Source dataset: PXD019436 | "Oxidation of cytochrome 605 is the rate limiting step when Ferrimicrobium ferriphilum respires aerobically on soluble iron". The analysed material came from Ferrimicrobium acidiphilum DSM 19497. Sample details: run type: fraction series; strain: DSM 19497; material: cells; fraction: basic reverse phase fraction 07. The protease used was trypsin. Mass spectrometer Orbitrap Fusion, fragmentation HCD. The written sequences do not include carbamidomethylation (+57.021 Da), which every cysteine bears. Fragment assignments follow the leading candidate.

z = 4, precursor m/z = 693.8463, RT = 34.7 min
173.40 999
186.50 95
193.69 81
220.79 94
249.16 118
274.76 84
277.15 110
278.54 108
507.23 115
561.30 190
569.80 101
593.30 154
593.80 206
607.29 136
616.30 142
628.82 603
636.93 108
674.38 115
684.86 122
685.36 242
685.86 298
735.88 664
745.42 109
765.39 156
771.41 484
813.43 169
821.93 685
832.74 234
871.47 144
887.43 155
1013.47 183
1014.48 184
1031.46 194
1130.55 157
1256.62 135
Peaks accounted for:
561.30,y5
674.38,y6
745.42,y7
593.30,y11(2+)
1256.62,y12
628.82,y12(2+)
685.36,y13(2+)
735.88,y14(2+)
771.41,y15(2+)
821.93,y16(2+)
871.47,y17(2+)
765.39,y22(3+)
832.74,y24(3+)
277.15,b2
616.30,b5
1031.46,b9
1130.55,b10
1014.48,b19(2+)
1013.47,b9-H2O
507.23,b9-H2O(2+)
607.29,b11-H2O(2+)
249.16,a2
593.80,y11(2+) iso1
685.86,y13(2+) iso1
Assignment: LYMAHQEGTVTATLASSEHAISEAVR [confident]
Mods: none | Theoretical neutral mass: 2771.3548 Da | Backbone bonds with an ion: 13 of 25 | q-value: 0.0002 | Protein match: Alanine dehydrogenase 1 (ald, A0A0D8FYF4) | Protein positions: 201-226 | Species: Ferrimicrobium acidiphilum | Observed mass: 2771.356 Da